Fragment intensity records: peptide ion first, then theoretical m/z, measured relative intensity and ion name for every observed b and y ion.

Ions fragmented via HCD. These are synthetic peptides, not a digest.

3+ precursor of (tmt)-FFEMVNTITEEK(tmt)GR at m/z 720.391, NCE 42
175.119 / 27 (y1), 232.140 / 10 (y2), 295.203 / 17 (y3(2+)), 359.724 / 14 (y4(2+)), 377.239 / 56 (b1), 424.245 / 5 (y5(2+)), 474.769 / 9 (y6(2+)), 524.307 / 31 (b2), 531.311 / 6 (y7(2+)), 581.835 / 5 (y8(2+)),
589.398 / 14 (y3), 638.857 / 5 (y9(2+)), 653.350 / 100 (b3), 688.391 / 4 (y10(2+)), 718.441 / 11 (y4), 753.911 / 7 (y11(2+)), 784.390 / 75 (b4), 818.432 / 4 (y12(2+)), 847.484 / 8 (y5), 883.459 / 30 (b5),
891.966 / 8 (y13(2+)), 948.531 / 26 (y6), 993.026 / 7 (b13(2+)), 997.501 / 16 (b6), 1061.615 / 11 (y7), 1098.549 / 6 (b7), 1162.663 / 9 (y8), 1276.706 / 13 (y9), 1375.774 / 5 (y10), 1506.815 / 2 (y11)

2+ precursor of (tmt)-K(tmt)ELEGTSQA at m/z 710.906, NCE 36
218.114 / 16 (y2), 305.146 / 8 (y3), 479.802 / 79 (b4(2+)), 508.313 / 49 (b5(2+)), 558.837 / 89 (b6(2+)), 587.428 / 15 (b1), 602.353 / 100 (b7(2+)), 666.382 / 83 (b8(2+)), 716.471 / 31 (b2), 829.555 / 18 (b3),
958.597 / 45 (b4), 1015.619 / 37 (b5), 1116.667 / 27 (b6), 1203.698 / 24 (b7)

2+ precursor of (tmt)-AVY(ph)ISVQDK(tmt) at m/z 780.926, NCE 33
301.207 / 56 (b1), 376.276 / 100 (y1), 400.276 / 35 (b2), 491.303 / 23 (y2), 619.361 / 26 (y3), 643.305 / 25 (b3), 718.430 / 16 (y4), 756.389 / 24 (b4), 805.462 / 37 (y5), 843.422 / 9 (b5),
918.546 / 15 (y6), 942.490 / 6 (b6), 1070.548 / 11 (b7), 1161.575 / 14 (y7), 1185.575 / 35 (b8), 1260.644 / 17 (y8)

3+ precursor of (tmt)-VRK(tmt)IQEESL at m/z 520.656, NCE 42
132.102 / 100 (y1), 219.134 / 84 (y2), 243.174 / 10 (b2(2+)), 329.239 / 21 (b1), 421.802 / 11 (b3(2+)), 478.344 / 46 (b4(2+)), 485.340 / 14 (b2), 542.374 / 23 (b5(2+)), 606.895 / 46 (b6(2+)), 671.416 / 40 (b7(2+)),
714.932 / 9 (b8(2+))

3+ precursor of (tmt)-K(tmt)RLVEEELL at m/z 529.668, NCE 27
132.102 / 19 (y1), 245.186 / 8 (y2), 542.866 / 3 (b5(2+)), 607.387 / 6 (b6(2+)), 671.908 / 100 (b7(2+)), 728.450 / 58 (b8(2+))

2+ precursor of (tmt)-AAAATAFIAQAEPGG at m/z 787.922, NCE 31
133.061 / 6 (y2), 230.114 / 100 (y3), 301.207 / 4 (b1), 359.156 / 2 (y4), 372.244 / 3 (b2), 443.282 / 4 (b3), 514.319 / 7 (b4), 615.366 / 11 (b5), 686.403 / 38 (b6), 833.472 / 62 (b7),
946.556 / 35 (b8), 1017.593 / 24 (b9), 1145.652 / 11 (b10), 1216.689 / 10 (b11), 1345.731 / 25 (b12)

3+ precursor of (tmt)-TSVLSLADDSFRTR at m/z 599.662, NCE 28
175.119 / 16 (y1), 276.167 / 10 (y2), 331.218 / 3 (b1), 333.688 / 94 (y5(2+)), 391.201 / 100 (y6(2+)), 418.250 / 3 (b2), 448.715 / 4 (y7(2+)), 484.233 / 3 (y8(2+)), 517.318 / 11 (b3), 579.336 / 8 (y4),
630.402 / 14 (b4), 717.434 / 19 (b5), 733.884 / 7 (y13(2+)), 761.409 / 8 (b12(2+)), 811.933 / 10 (b13(2+)), 830.518 / 6 (b6), 896.422 / 3 (y7), 1016.583 / 16 (b8), 1131.609 / 14 (b9)

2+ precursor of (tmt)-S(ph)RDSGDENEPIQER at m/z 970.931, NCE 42
175.119 / 84 (y1), 304.162 / 13 (y2), 432.220 / 12 (y3), 642.357 / 100 (y5), 771.400 / 8 (y6), 885.442 / 18 (y7), 1014.485 / 51 (y8), 1186.533 / 6 (y10), 1273.566 / 16 (y11), 1388.592 / 4 (y12)